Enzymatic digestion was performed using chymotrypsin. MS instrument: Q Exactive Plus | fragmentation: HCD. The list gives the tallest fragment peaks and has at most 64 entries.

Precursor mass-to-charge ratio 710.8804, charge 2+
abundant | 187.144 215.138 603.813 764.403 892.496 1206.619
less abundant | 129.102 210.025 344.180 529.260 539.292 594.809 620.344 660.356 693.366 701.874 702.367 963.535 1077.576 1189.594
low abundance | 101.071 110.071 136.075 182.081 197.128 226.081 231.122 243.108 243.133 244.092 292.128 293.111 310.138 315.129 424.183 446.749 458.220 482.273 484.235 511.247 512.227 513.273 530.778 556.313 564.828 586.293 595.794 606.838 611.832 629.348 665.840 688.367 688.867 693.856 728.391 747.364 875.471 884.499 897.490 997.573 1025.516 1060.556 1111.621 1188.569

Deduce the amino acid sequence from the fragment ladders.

The precursor at m/z 710.8804 with charge 2+ has a neutral mass of 1419.746 Da.

y ladder, starting at 19.018 for water plus a proton, read from the C-terminus:
y1 182.081: +163.063 = Y
y2 310.138: +128.057 = Q
y3 424.183: +114.045 = N
y5 693.366: +269.183 = a mass that would fit L/I + R
y6 764.403: +71.037 = A
y7 892.496: +128.093 = K
y8 963.535: +71.039 = A
y9 1077.576: +114.041 = N
y10 1206.619: +129.043 = E
Delta (MH+ - last y): 214.13 = a mass that would fit L/I + T

b ions, from the N-terminus, starting at a proton (1.007):
b2 215.138: +214.131 = a mass that would fit L/I + T
b3 344.180: +129.042 = E
b4 458.220: +114.040 = N
b5 529.260: +71.040 = A
b7 728.391: +199.131 = a mass that would fit A + K
b8 884.499: +156.108 = R
b9 997.573: +113.074 = L/I
b10 1111.621: +114.048 = N
Taking water and the last b ion from MH+ leaves 291.12 = a mass that would fit Q + Y

Combined: [214.131]ENAKARLNQY. These steps give only the mass of each gap. L = Leu or Ile.

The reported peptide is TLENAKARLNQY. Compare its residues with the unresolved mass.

- TL: calculated 214.132, observed 214.131
Total: 1419.747 Da calculated, 1419.746 Da from the precursor.

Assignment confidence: 99%
Assignments: 182.081 y_1 | 310.138 y_2 | 424.183 y_3 | 693.366 y_5 | 764.403 y_6 | 892.496 y_7 | 446.749 y_7^2 | 963.535 y_8 | 482.273 y_8^2 | 1077.576 y_9 | 539.292 y_9^2 | 1206.619 y_10 | 603.813 y_10^2 | 660.356 y_11^2 | 215.138 b_2 | 344.180 b_3 | 458.220 b_4 | 529.260 b_5 | 728.391 b_7 | 884.499 b_8 | 997.573 b_9 | 1111.621 b_10 | 556.313 b_10^2 | 620.344 b_11^2 | 292.128 y_2-18 | 293.111 y_2-17 | 875.471 y_7-17 | 1060.556 y_9-17 | 530.778 y_9-17^2 | 1189.594 y_10-17 | 594.809 y_10-18^2 | 197.128 b_2-18 | 511.247 b_5-18 | 611.832 b_11-17^2 | 187.144 a_2 | 701.874 precursor-18^2 | 702.367 precursor-17^2 | 226.081 internal EN-18 | 243.108 internal NQ | 243.133 internal LE | 244.092 internal EN | 315.129 internal ENA | 101.071 imm Q | 136.075 imm Y